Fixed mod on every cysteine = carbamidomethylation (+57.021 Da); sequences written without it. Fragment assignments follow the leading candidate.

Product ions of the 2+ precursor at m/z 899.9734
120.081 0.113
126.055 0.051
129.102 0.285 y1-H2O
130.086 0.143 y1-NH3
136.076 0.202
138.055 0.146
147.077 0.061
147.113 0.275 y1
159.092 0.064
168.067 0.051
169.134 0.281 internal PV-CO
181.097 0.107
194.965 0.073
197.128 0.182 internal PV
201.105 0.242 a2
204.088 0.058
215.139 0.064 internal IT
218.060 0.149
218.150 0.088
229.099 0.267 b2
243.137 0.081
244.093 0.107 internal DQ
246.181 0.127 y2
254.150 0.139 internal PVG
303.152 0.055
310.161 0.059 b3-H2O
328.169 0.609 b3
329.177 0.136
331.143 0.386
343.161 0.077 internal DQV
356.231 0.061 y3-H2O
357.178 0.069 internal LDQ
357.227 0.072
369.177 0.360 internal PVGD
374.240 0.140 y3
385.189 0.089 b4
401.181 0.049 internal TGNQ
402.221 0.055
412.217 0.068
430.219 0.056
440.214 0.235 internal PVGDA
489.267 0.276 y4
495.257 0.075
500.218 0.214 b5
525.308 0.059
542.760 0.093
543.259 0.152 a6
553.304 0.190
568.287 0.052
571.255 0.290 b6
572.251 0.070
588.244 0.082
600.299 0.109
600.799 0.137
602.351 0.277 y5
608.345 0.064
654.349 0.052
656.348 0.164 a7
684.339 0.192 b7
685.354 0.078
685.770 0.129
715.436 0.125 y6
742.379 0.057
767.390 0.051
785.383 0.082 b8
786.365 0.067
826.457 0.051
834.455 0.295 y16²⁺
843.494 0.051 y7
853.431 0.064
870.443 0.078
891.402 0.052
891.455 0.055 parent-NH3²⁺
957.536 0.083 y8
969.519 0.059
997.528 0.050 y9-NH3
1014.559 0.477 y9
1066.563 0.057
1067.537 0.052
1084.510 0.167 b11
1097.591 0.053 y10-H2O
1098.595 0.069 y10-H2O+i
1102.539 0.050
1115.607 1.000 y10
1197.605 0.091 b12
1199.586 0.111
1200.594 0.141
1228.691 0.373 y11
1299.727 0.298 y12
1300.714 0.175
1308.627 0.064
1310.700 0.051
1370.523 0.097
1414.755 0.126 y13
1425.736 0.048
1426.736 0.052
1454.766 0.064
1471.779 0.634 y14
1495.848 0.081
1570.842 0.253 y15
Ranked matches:
1) MPVGDAITGNQILDQVK: confident
Mods: none
Calculated mass: 1797.9295 Da
Precursor error: +1.5 ppm
Matched intensity: 67%
Backbone bonds with an ion: 16 of 16
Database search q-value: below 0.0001
Measured neutral mass: 1797.932 Da

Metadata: Sampled organism(s): Dicentrarchus labrax. The study characterises the serum proteome of European sea bass by shotgun proteomics and compares serum from fish vaccinated against red-spotted grouper nervous necrosis nodavirus (RGNNV) with serum from unvaccinated fish. Experimental condition: material: blood serum. Protein cleavage by trypsin. Acquisition was done on Orbitrap Exploris 480.